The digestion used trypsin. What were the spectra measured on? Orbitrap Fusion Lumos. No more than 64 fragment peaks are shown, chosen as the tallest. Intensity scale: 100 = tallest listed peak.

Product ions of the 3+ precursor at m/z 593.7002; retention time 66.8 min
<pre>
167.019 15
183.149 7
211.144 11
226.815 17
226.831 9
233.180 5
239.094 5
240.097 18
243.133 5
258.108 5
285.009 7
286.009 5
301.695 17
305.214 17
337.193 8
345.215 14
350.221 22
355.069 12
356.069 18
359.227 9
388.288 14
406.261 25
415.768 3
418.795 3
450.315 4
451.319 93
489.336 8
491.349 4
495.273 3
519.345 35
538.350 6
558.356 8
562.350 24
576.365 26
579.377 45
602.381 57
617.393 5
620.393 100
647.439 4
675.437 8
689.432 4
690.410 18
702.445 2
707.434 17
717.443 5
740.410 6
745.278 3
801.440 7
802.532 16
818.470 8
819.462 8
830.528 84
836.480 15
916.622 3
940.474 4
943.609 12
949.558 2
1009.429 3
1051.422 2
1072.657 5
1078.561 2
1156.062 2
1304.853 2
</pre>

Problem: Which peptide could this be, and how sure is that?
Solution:
1) [TMTpro]-TITPLIEQQK[TMTpro] | 99%

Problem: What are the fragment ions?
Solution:
- 183.15: int PL-CO
- 211.14: int PL
- 240.10: int EQ-H2O
- 243.13: int IE
- 258.11: int EQ
- 305.21: whole tag
- 406.26: b1
- 451.32: y1
- 491.35: a2
- 519.35: b2
- 562.35: y2-NH3
- 579.38: y2
- 602.38: b3-H2O
- 620.39: b3
- 690.41: y3-NH3
- 707.43: y3
- 717.44: b4
- 802.53: a5
- 818.47: y4-H2O
- 830.53: b5
- 836.48: y4
- 943.61: b6
- 949.56: y5
- 1072.66: b7

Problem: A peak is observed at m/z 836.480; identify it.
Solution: Ion: y4. m/z: 836.480. Corresponds to the last 4 residues (EQQK), charge 1+.

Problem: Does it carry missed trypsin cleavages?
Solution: Zero.

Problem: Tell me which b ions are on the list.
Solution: b1, b2, b3, b4, b5, b6 and b7.